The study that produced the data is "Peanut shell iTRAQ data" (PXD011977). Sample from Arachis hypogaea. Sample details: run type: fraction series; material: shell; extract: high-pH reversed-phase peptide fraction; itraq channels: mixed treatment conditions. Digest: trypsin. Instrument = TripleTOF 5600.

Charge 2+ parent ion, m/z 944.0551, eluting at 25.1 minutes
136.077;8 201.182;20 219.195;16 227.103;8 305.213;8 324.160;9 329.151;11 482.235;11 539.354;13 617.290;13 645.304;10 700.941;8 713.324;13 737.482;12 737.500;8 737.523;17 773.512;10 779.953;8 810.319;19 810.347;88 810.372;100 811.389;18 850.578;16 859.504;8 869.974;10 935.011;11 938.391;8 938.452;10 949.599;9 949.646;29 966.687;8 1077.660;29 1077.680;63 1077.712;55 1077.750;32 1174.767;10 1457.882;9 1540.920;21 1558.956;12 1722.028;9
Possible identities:
#1 (+304.21)-K(+304.21)LVQPPEGTYF 99%
PTMs: an iTRAQ 8-plex tag on the N-terminus and an iTRAQ 8-plex tag on K1; Elemental formula: C75[13C]14H139N19[15N]2O23; Error: +10.2 ppm; Share of listed intensity explained: 36%; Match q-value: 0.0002; Source protein: UBC core domain-containing protein (Ahy_A02g005656, A0A445E7J6); Measured neutral mass: 1886.096 Da; Residues the ladder does not order: L2-Q4, P6-E7
Annotation:
  136.077 imm Y
  305.213 cleaved tag
  329.151 y2
  700.941 b7^2
  713.324 y6
  737.523 b1
  810.372 y7
  1077.712 b4
  1174.767 b5
  1457.882 b8
  1540.920 b9-H2O
  1558.956 b9
  1722.028 b10